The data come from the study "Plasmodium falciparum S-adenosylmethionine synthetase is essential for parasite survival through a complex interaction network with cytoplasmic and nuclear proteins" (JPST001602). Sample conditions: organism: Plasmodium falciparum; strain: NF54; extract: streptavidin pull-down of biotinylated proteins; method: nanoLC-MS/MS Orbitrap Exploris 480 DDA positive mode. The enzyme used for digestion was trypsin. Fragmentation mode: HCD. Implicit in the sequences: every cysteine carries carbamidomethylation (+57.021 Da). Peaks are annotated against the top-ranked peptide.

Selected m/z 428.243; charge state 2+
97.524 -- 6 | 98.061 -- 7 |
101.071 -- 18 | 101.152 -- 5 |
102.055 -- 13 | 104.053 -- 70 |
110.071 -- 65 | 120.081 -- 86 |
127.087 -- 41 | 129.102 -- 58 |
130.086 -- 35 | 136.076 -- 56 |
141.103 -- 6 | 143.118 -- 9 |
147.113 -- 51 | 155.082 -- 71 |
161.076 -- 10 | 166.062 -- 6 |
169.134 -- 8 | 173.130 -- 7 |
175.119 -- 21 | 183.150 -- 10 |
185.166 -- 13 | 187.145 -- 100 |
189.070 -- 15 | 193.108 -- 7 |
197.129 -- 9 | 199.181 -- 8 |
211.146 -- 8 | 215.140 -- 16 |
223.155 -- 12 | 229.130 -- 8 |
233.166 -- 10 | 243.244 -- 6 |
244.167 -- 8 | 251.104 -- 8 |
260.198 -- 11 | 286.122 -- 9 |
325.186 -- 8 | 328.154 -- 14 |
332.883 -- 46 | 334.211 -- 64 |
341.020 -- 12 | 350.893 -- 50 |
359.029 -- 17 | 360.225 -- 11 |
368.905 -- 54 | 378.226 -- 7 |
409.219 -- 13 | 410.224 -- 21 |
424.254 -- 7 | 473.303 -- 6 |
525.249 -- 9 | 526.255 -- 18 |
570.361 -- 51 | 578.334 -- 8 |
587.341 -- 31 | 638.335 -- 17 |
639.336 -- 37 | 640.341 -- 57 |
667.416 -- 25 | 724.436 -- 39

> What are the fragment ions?
147.113 is y1; 360.225 is y3; 473.303 is y4; 570.361 is y5; 667.416 is y6; 334.211 is y6++; 724.436 is y7; 189.070 is b2; 286.122 is b3; 129.102 is y1-H2O; 130.086 is y1-NH3; 161.076 is a2; 325.186 is PIN internal; 424.254 is PINV internal; 104.053 is Imm-M

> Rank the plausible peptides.
MGPPINVK (99%)

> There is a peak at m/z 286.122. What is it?
m/z 286.122: b3, the first 3 residues (MGP), charge 1+.